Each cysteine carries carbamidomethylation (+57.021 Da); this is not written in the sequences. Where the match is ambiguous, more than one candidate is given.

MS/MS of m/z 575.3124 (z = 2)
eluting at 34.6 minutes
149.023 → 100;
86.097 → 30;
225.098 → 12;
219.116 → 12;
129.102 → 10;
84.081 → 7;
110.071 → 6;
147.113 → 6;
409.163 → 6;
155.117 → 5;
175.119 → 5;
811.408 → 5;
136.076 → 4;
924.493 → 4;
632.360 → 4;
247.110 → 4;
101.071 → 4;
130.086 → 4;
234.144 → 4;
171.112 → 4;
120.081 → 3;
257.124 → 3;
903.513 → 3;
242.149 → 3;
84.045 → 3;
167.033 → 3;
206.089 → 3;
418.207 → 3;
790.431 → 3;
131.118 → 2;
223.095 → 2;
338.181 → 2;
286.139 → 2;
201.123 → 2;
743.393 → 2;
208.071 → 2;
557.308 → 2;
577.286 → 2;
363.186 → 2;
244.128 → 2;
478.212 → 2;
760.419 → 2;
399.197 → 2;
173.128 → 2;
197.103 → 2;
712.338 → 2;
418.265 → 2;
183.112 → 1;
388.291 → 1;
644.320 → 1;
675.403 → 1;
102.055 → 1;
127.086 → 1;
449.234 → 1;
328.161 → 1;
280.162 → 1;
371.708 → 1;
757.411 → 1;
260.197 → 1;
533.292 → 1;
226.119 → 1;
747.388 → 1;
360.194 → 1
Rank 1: M(ox)VLDTADKLK
Probability: 99%
Modified residues: oxidation on M1
Theoretical neutral mass: 1148.6111 Da
Precursor mass error: -0.8 ppm
Matched intensity: 27%
Precursor neutral mass: 1148.610 Da
Order taken from the database: M1-V2, T5-D7
Peaks accounted for: Imm-K-NH3 = 84.081, Imm-L/I = 86.097, y1-H2O+ = 129.102, y1-NH3+ = 130.086, y1+ = 147.113, b2-CH4SO+ = 183.112, a2+ = 219.116, b2+ = 247.110, y2+ = 260.197, b3+ = 360.194, y3+ = 388.291, y6+ = 675.403, y7+ = 790.431, y8+ = 903.513

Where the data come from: The sample originates from Schistosoma mansoni. Sample conditions: material: male head; time: adult, 45 days after mouse infection; sex: male. For digestion, trypsin was used.